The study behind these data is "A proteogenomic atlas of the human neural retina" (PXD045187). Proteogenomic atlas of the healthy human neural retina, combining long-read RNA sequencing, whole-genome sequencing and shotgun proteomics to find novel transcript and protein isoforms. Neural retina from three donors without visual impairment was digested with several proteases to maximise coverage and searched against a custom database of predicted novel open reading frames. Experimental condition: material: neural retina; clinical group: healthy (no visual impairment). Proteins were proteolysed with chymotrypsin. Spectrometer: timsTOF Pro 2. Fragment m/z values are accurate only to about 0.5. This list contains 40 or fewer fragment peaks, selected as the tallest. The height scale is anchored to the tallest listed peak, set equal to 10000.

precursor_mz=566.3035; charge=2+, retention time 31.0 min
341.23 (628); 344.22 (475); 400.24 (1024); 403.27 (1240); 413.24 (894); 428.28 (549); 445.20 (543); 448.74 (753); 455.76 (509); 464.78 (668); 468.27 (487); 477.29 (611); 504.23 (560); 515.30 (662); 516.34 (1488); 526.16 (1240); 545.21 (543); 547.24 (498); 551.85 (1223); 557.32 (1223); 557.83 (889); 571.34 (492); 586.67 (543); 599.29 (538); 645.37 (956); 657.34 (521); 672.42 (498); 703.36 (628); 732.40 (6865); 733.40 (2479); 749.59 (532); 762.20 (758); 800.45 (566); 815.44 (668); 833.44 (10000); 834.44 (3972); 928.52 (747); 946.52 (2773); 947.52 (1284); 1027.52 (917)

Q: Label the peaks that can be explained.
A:
- 403.27: y3 +RDL
- 516.34: y4 +L
- 645.37: y5 +E
- 732.40: y6 +S
- 833.44: y7 +T
- 946.52: y8 +L
- 400.24: b4
- 815.44: y7-H2O
- 928.52: y8-H2O
- 599.29: b6-NH3
- 557.32: p-H2O(2+)
- 733.40: y6 iso1
- 834.44: y7 iso1
- 947.52: y8 iso1

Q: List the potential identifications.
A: {"NALTSELRDL": "99%"}

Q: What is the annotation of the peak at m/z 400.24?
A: m/z 400.24 represents b4, namely the first 4 residues (NALT), charge 1+.

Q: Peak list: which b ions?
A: b4.